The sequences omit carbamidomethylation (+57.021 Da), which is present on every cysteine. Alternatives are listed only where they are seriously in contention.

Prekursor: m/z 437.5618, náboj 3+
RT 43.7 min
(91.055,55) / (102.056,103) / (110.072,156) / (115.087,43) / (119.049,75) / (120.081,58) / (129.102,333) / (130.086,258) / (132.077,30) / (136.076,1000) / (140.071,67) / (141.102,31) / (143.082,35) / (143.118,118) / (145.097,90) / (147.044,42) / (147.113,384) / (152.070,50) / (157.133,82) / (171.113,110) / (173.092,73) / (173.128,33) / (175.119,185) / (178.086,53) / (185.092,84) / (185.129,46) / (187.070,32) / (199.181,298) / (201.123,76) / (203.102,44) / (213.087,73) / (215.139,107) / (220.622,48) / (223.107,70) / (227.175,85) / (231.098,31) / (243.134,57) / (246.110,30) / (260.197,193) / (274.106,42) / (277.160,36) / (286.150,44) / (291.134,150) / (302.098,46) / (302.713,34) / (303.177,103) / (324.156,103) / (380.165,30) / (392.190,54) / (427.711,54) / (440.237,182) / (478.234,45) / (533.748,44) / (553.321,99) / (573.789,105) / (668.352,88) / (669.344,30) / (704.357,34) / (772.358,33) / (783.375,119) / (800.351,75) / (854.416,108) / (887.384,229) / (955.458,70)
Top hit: ILETADDIHQR
Confidence: 0.99
Alternative assignments: none
PTMs: none
Calculated mass: 1309.6626 Da
Error: +0.7 ppm
Share of listed intensity explained: 29%
Cleavages seen: 9 of 10
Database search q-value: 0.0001
Peak annotations: 199.181 a2; 175.119 y1; 440.237 y3; 110.072 imm. H; 783.375 y6; 854.416 y7; 102.056 imm. E; 303.177 y2; 553.321 y4; 668.352 y5; 227.175 b2; 955.458 y8; 427.711 y7++; 392.190 y6++; 220.622 y3++; 302.098 internal ADD; 478.234 y8++; 286.150 y2-NH3; 533.748 y9-H2O++; 277.160 y4++

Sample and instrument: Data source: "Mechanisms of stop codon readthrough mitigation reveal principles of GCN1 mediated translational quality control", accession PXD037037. The study covers Caenorhabditis elegans and Homo sapiens. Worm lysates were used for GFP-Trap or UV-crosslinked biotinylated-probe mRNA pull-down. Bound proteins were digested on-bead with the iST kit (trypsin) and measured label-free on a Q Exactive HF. The sample was digested using trypsin. Which instrument and fragmentation? Q Exactive HF and HCD.